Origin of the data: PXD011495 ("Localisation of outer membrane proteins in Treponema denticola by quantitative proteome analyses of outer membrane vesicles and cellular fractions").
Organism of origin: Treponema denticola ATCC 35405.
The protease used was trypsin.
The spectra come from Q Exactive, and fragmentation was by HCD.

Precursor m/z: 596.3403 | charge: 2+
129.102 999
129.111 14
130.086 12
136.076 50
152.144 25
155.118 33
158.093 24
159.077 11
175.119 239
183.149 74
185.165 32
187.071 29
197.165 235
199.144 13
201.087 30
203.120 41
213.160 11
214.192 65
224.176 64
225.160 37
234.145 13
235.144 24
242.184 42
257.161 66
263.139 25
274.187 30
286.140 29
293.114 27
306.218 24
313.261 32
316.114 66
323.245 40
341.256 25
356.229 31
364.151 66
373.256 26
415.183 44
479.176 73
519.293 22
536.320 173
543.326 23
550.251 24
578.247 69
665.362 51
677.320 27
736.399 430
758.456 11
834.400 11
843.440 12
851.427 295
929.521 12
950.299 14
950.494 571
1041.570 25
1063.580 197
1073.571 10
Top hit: KIVDAEYVVR
Est. probability: 99%
Lower-ranked matches: none close
Precursor mass error: +0.1 ppm | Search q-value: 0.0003 | Species: Treponema denticola | Measured neutral mass: 1190.666 Da | Order taken from the database: none
Labelled peaks:
129.102 999 n/a
129.111 14 n/a
130.086 12 n/a
136.076 50 imm. Y
152.144 25 n/a
155.118 33 n/a
158.093 24 y1-NH3
159.077 11 int DA-CO
175.119 239 y1
183.149 74 n/a
185.165 32 int IV-CO
187.071 29 int DA
197.165 235 n/a
199.144 13 int VV
201.087 30 int AE
203.120 41 n/a
213.160 11 int IV
214.192 65 a2
224.176 64 b2-H2O
225.160 37 b2-NH3
234.145 13 n/a
235.144 24 int YV-CO
242.184 42 b2
257.161 66 y2-NH3
263.139 25 int YV
274.187 30 y2
286.140 29 int VDA
293.114 27 int EY
306.218 24 n/a
313.261 32 a3
316.114 66 int DAE
323.245 40 b3-H2O
341.256 25 b3
356.229 31 y3-NH3
364.151 66 int AEY
373.256 26 y3
415.183 44 int VDAE
479.176 73 int DAEY
519.293 22 y4-NH3
536.320 173 y4
543.326 23 n/a
550.251 24 n/a
578.247 69 n/a
665.362 51 y5
677.320 27 n/a
736.399 430 y6
758.456 11 n/a
834.400 11 y7-NH3
843.440 12 n/a
851.427 295 y7
929.521 12 n/a
950.299 14 n/a
950.494 571 y8
1041.570 25 n/a
1063.580 197 y9
1073.571 10 n/a